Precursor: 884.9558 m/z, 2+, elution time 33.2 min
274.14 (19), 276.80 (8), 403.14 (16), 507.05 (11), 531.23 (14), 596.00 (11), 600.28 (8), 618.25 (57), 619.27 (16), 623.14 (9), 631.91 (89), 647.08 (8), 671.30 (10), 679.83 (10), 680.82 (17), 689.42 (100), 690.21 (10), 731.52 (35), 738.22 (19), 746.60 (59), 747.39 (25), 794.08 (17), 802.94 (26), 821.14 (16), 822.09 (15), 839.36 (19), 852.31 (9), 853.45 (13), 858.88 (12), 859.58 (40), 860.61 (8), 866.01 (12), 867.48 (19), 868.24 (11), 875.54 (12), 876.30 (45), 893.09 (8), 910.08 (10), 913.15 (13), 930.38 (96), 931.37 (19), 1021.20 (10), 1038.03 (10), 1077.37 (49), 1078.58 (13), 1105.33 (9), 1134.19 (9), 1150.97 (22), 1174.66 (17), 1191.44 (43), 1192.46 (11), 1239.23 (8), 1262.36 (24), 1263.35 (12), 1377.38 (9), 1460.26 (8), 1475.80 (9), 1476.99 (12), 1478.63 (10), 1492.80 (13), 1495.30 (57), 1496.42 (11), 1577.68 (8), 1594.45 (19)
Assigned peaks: 689.42 (y_12 2+), 930.38 (y_8), 631.91 (y_11 2+), 746.60 (y_13 2+), 618.25 (y_5), 1495.30 (b_13), 1077.37 (y_9), 1191.44 (y_10), 859.58 (y_7), 731.52 (y_6), 1262.36 (y_11), 839.36 (b_7), 274.14 (y_2), 1594.45 (b_14), 931.37 (y_8 iso1), 821.14 (b_7-H2O), 619.27 (y_5 iso1), 403.14 (y_3), 531.23 (y_4), 1492.80 (y_13), 1263.35 (y_11 iso1), 1192.46 (y_10 iso1), 507.05 (b_4), 1496.42 (b_13 iso1), 1021.20 (b_9-NH3), 1478.63 (b_13-NH3), 910.08 (b_8), 1377.38 (y_12), 893.09 (b_8-NH3), 860.61 (y_7 iso1), 600.28 (y_5-H2O), 276.80 (b_2), 1577.68 (b_14-NH3)
Assignment: YLDDANFAQISKEVR
Conf.: 99%
Close rivals: none found
Formula: C78H121N21O26; Matched intensity: 68%; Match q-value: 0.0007; Order not shown by the fragments: Y1-L2

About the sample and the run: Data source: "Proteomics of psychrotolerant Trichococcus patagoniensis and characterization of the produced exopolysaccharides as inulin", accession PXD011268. This one is from Trichococcus patagoniensis. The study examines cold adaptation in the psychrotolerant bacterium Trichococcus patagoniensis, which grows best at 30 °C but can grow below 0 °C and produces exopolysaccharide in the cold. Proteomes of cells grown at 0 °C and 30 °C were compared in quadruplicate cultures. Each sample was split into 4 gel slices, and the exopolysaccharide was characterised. Recorded for this sample: strain: DSM 18806T; material: cells; treatment: growth at 0 °C; extract: French press lysate, in-gel tryptic digest; fraction: gel slice b. Proteins were digested with trypsin. Instrument used: LTQ Orbitrap. Fragmentation used: CID. Fragment m/z values are accurate only to about 0.5.